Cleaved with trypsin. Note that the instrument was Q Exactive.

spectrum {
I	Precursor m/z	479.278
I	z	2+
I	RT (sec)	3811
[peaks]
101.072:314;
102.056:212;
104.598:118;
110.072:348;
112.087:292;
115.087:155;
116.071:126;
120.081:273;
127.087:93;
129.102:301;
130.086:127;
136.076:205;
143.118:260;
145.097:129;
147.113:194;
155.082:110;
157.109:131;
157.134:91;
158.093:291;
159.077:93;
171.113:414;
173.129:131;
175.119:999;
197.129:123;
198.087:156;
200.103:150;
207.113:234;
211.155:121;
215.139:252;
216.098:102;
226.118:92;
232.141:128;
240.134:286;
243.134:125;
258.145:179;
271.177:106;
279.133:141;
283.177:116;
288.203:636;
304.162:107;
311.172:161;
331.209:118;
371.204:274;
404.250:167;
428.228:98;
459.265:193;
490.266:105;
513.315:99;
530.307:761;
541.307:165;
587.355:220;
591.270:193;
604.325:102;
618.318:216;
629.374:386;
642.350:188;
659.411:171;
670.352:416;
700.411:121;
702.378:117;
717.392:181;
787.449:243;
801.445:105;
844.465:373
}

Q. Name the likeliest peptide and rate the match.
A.
- LGSAVAQVGR (99%)

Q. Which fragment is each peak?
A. 175.119: y1; 232.141: y2; 331.209: y3; 459.265: y4; 530.307: y5; 629.374: y6; 700.411: y7; 787.449: y8; 844.465: y9; 171.113: b2; 258.145: b3; 157.109: y1-H2O; 158.093: y1-NH3; 240.134: b3-H2O; 311.172: b4-H2O; 143.118: a2; 198.087: int. GSA-H2O; 216.098: int. GSA; 101.072: imm. Q; 112.087: imm. R-NH3

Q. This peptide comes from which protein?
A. 4-phosphoerythronate dehydrogenase (pdxB_6, A0ABR4RMF1), residues 157 to 166.

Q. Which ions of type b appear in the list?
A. b2 and b3.

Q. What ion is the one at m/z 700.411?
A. At m/z 700.411: y7, corresponding to the last 7 residues (AVAQVGR), charge 1+.